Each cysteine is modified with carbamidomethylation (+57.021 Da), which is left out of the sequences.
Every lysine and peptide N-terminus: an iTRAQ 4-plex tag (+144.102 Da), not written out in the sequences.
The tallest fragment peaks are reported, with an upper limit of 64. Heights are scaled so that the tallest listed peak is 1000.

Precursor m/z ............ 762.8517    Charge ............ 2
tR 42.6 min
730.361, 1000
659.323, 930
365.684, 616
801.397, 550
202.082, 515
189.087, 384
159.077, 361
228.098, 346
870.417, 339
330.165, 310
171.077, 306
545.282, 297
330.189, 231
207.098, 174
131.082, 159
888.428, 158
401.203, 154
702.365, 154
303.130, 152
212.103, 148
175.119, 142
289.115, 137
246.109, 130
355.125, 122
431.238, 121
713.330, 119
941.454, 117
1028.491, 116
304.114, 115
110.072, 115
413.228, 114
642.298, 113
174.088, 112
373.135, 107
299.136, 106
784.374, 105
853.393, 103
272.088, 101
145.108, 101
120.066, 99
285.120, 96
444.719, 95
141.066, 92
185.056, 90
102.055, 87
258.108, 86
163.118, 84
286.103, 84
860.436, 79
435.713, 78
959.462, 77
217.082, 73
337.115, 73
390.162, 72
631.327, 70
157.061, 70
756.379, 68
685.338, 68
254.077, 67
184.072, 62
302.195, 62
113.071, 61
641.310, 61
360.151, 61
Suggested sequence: GQTNNAASASASNST (99%)
Modified residues: only the fixed ones | Formula: C55[13C]3H97N20[15N]O27 | Theoretical neutral mass: 1523.6934 Da | Precursor mass error: -3.0 ppm | Cleavages seen: 10 of 14 | Taxon: Mus musculus | Observed mass: 1523.689 Da | Residues the ladder does not order: G1-Q2, S10-N13
What each peak is: 102.055 [y1-H2O]; 120.066 [y1]; 131.082 [int. AS-CO]; 141.066 [int. AS-H2O]; 145.108 [tag ion]; 159.077 [int. AS]; 174.088 [int. SN-CO]; 184.072 [int. SN-H2O]; 189.087 [y2-H2O]; 202.082 [int. SN]; 207.098 [y2]; 228.098 [int. SAS-H2O]; 246.109 [int. SAS]; 289.115 [int. SNS]; 302.195 [a2]; 303.130 [y3-H2O]; 304.114 [y3-NH3]; 330.189 [b2]; 360.151 [int. SASN]; 390.162 [y4-H2O]; 413.228 [b3-H2O]; 431.238 [b3]; 545.282 [b4]; 631.327 [a5]; 641.310 [b5-H2O]; 642.298 [b5-NH3]; 659.323 [b5]; 702.365 [a6]; 713.330 [b6-NH3]; 730.361 [b6]; 784.374 [b7-NH3]; 801.397 [b7]; 860.436 [a8]; 870.417 [b8-H2O]; 888.428 [b8]; 941.454 [b9-H2O]; 959.462 [b9]; 1028.491 [b10-H2O]

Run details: Sample origin: Mus musculus. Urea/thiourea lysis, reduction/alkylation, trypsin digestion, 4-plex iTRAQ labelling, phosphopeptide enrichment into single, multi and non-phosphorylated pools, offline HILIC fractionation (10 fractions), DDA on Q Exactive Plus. Digest: trypsin.